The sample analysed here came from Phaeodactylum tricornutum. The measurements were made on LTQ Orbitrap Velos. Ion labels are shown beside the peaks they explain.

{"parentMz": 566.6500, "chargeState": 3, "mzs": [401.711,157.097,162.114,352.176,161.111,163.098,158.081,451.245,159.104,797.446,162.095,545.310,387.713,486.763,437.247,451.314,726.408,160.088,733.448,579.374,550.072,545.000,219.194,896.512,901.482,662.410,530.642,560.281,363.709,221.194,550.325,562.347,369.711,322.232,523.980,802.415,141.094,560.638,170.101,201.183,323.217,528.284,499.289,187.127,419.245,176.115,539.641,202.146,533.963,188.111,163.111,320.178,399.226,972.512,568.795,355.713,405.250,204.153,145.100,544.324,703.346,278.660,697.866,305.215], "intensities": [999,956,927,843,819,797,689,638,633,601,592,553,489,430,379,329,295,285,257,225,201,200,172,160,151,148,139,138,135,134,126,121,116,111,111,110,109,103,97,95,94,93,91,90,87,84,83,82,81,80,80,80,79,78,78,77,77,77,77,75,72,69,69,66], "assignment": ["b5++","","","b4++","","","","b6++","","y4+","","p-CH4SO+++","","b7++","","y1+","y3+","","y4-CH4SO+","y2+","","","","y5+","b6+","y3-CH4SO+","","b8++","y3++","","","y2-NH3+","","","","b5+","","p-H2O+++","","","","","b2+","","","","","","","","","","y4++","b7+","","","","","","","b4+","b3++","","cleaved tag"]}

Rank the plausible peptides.
[+304.2054]-GHGM[+15.9949]VVAM[+15.9949]QK[+304.2054], 99%

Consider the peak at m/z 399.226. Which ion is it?
The peak at m/z 399.226 is y4++: the last 4 residues (AMQK), charge 2+.

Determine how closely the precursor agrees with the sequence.
The theoretical m/z is 566.6477, which gives an error of +4.0 ppm.

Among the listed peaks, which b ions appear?
b2, b3, b4, b5, b6, b7 and b8.